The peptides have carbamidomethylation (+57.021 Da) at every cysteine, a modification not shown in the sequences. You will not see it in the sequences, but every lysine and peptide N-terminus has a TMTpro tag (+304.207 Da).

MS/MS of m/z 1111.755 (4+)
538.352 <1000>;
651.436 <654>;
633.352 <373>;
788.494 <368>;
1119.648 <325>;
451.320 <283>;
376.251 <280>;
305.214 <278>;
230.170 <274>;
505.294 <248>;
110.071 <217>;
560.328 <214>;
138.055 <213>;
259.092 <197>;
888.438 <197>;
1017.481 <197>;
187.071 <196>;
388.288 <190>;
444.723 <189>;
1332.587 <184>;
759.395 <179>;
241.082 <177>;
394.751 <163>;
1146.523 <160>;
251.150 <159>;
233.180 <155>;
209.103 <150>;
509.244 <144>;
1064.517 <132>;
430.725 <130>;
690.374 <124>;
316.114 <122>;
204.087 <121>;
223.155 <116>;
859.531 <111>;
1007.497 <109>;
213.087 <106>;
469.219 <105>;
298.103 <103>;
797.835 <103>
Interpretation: AEQGS[Phospho]EEEGEGEEEEEEGGESKADDPYAHLSK, 0.90
PTMs: phosphorylation on S5 | Molecular formula: C163[13C]21H283N40[15N]6O78P | Theoretical neutral mass: 4442.9857 Da | From protein: ATP-binding cassette sub-family F member 1 (ABCF1, Q8NE71) | Organism: Homo sapiens
Peak annotations: 110.071 [imm H], 187.071 [internal EG], 209.103 [internal AH], 213.087 [internal DP], 223.155 [internal HL-CO], 241.082 [internal EE-H2O], 251.150 [internal HL], 259.092 [internal EE], 298.103 [internal EEG-H2O], 305.214 [whole tag], 316.114 [internal EEG], 376.251 [b1], 394.751 [y4++], 451.320 [y1], 469.219 [internal PYAH], 505.294 [b2], 538.352 [y2], 560.328 [y7++], 633.352 [b3], 651.436 [y3], 690.374 [b4], 759.395 [b5-H3PO4], 788.494 [y4], 859.531 [y5], 888.438 [b6-H3PO4], 1017.481 [b7-H3PO4], 1119.648 [y7], 1146.523 [b8-H3PO4], 1332.587 [b10-H3PO4]

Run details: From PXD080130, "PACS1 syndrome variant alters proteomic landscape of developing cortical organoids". The biological material was derived from Homo sapiens. Sample conditions: material: cortical organoids. The digesting enzyme was trypsin. Recorded with HCD fragmentation (instrument: Orbitrap Fusion Lumos).